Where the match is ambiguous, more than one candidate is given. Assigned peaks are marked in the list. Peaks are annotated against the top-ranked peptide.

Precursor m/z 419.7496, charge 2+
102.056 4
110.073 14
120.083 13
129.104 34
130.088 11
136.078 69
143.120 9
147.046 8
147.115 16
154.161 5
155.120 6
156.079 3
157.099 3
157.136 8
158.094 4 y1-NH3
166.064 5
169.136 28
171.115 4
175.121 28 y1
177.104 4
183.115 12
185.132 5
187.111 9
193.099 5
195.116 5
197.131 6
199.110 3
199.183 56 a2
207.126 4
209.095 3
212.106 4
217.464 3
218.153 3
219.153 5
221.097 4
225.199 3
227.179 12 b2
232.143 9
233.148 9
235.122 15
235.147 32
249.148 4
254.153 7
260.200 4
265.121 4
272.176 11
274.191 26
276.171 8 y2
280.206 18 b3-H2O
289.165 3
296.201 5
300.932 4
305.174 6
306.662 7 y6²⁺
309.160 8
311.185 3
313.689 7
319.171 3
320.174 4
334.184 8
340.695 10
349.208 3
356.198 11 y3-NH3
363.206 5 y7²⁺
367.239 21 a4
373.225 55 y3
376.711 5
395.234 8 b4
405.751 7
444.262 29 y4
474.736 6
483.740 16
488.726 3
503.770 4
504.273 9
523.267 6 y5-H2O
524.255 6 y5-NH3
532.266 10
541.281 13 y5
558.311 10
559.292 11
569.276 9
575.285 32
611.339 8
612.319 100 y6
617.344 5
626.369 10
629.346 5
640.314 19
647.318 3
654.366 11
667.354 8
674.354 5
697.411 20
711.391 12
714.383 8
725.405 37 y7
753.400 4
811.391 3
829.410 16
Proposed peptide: IIAN[Ammonia-loss]APTR, probability 0.75
Observed mass: 837.485 Da

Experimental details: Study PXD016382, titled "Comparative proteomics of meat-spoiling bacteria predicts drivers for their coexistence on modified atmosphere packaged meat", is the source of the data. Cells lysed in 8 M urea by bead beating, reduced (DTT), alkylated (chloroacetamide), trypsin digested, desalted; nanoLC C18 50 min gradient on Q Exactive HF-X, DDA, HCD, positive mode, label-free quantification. For digestion, trypsin was used. Fragmentation by HCD; spectra measured on Q Exactive HF-X.